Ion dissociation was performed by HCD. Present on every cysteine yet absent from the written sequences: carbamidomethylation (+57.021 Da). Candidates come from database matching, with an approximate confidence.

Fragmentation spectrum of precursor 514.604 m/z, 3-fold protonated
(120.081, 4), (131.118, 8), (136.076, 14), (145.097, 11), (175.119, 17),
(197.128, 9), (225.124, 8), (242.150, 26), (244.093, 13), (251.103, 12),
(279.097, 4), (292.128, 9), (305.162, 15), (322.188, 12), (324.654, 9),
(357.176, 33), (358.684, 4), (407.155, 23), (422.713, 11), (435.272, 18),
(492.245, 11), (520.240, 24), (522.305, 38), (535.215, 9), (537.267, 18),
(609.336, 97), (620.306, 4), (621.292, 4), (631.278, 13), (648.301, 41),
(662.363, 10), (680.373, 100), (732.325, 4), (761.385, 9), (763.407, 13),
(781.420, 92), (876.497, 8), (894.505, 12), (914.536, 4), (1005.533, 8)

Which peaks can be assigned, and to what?
175.12 (y1 +R), 322.19 (y2 +F), 435.27 (y3 +I), 522.31 (y4 +S), 609.34 (y5 +S), 680.37 (y6 +A), 781.42 (y7 +T), 894.51 (y8 +I), 242.15 (b2 +IQ), 357.18 (b3 +D), 520.24 (b4 +Y), 648.30 (b5 +Q), 761.39 (b6 +I), 305.16 (y2-17), 662.36 (y6-18), 763.41 (y7-18), 876.50 (y8-18), 1005.53 (y9-17), 225.12 (b2-17), 631.28 (b5-17), 492.25 (a4), 620.31 (a5), 244.09 (internal QD), 251.10 (internal DY-28), 279.10 (internal DY), 292.13 (internal YQ), 407.16 (internal QDY), 535.22 (internal QDYQ), 120.08 (immonium F), 136.08 (immonium Y)

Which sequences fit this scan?
IQDYQITASSIFR
Certainty: 99%

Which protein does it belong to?
EGF-like repeat and discoidin I-like domain-containing protein 3 (EDIL3, O43854), residues 330 to 342.

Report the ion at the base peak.
It is y6 at m/z 680.373: the last 6 residues (ASSIFR), charge 1+.

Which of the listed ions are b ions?
b2, b3, b4, b5 and b6.

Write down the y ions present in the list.
y1, y2, y3, y4, y5, y6, y7 and y8.